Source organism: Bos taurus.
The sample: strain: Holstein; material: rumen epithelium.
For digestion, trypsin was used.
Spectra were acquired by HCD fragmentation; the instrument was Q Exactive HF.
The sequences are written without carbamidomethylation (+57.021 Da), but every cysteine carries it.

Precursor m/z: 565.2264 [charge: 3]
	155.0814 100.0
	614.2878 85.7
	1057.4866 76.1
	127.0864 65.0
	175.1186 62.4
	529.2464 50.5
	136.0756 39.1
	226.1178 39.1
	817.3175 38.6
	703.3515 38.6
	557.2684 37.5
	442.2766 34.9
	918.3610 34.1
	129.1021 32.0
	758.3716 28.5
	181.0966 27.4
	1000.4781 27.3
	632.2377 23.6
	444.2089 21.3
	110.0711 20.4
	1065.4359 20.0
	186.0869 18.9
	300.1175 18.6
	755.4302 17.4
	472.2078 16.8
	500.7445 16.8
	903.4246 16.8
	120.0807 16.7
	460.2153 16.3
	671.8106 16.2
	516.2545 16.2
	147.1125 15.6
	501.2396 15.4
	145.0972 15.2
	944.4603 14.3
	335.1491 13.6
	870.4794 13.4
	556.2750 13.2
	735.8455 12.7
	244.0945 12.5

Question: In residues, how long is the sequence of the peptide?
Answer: 14 residues long.

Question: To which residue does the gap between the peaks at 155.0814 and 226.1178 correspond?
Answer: Observed 71.0364, residue mass 71.0371, matched to alanine (A).

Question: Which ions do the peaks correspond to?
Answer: 175.1186 [y1]; 335.1491 [y2]; 472.2078 [y3]; 632.2377 [y4]; 817.3175 [y6]; 918.3610 [y7]; 1065.4359 [y8]; 155.0814 [b2]; 226.1178 [b3]; 127.0864 [a2]; 110.0711 [imm H]; 120.0807 [imm F]

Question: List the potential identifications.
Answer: GPACNEFTGQCHCR
How sure: 0.99

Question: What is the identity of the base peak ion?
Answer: That peak, m/z 155.0814, is b2: the first 2 residues (GP), charge 1+.

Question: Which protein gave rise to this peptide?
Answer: Laminin subunit beta-2 (LAMB2, E1BDK6), residues 1108 to 1121.